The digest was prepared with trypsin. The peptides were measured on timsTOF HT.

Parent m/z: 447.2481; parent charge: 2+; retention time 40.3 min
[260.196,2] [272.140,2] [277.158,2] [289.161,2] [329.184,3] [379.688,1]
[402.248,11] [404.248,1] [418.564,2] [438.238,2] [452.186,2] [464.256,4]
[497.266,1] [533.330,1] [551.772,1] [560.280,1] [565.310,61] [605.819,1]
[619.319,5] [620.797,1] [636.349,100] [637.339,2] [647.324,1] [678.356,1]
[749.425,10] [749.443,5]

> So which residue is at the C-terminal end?
Residue: arginine (R).

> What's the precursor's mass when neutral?
From (m/z − 1.00728) × 2 we get 892.482 Da.

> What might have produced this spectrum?
GSIAYINR (99%)

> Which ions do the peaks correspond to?
289.161 y2, 402.248 y3, 565.310 y4, 636.349 y5, 749.425 y6, 329.184 b4, 272.140 y2-NH3, 619.319 y5-NH3, 438.238 parent-H2O 2+

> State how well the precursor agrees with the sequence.
Expected m/z 447.2456; deviation +5.6 ppm.

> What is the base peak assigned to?
For m/z 636.349, the assignment is y5: the last 5 residues (AYINR), charge 1+.